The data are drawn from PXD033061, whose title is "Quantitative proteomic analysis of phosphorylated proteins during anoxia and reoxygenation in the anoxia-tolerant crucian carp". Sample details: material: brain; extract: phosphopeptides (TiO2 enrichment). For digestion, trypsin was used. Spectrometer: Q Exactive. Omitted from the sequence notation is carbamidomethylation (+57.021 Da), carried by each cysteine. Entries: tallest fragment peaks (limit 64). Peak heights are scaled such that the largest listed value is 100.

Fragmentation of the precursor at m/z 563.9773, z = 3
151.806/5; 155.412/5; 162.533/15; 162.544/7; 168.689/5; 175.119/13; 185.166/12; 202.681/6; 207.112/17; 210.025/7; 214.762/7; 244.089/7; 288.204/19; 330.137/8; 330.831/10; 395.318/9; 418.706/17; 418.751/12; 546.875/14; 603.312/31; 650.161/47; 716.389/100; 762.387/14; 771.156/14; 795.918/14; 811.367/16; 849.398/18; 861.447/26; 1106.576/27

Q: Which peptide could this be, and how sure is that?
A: VLAGDKNYILADELR (99%)

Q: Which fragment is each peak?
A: 716.389 y6, 603.312 y5, 1106.576 y9, 861.447 b8, 288.204 y2, 795.918 y14(2+), 175.119 y1, 185.166 a2

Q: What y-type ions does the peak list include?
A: y1, y2, y5, y6, y9 and y14.

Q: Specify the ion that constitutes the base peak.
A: The peak at m/z 716.389 comes from y6, that is, the last 6 residues (LADELR), charge 1+.

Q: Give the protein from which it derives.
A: Alpha-actinin-1-like isoform X1 (LOC113056784, A0A6P6L7G1, Carassius auratus), residues 865 to 879; number of other genes with the same peptide: 1.